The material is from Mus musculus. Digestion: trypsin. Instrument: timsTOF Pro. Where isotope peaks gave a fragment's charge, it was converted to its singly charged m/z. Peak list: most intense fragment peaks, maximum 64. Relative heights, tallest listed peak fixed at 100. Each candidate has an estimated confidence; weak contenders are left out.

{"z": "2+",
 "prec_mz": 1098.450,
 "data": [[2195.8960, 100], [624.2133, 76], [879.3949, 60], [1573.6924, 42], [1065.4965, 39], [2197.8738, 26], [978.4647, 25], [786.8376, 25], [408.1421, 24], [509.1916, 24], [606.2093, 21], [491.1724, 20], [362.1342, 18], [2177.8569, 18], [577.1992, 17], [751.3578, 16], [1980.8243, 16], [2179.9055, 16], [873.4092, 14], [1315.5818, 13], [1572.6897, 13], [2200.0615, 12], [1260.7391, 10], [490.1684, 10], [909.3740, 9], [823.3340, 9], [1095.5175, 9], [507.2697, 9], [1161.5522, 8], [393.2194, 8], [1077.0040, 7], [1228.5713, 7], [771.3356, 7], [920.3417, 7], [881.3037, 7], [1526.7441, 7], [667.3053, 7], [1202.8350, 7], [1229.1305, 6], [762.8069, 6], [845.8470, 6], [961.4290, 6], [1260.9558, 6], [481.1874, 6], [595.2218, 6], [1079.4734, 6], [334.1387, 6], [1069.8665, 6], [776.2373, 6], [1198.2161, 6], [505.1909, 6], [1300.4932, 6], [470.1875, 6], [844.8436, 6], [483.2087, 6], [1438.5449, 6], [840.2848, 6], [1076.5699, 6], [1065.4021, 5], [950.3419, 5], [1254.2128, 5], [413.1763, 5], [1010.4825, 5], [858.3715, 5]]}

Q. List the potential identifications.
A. N(deam)TYEDPC(cam)SYSVENENFAR (fairly confident, 95%)

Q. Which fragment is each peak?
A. b3-H2O+ (362.13); y3+ (393.22); internal YED (408.14); b4-H2O+ (491.17); internal YEDP (505.19); y4+ (507.27); b4+ (509.19); internal PC(cam)SYS (595.22); b5-H2O+ (606.21); b5+ (624.21); y13++ (786.84); y7+ (879.39); b7+ (881.30); y8-NH3+ (961.43); y8+ (978.46); y9+ (1065.50); y10+ (1228.57); b11-NH3+ (1300.49); y11+ (1315.58); y13+ (1572.69); precursor+ (2195.90)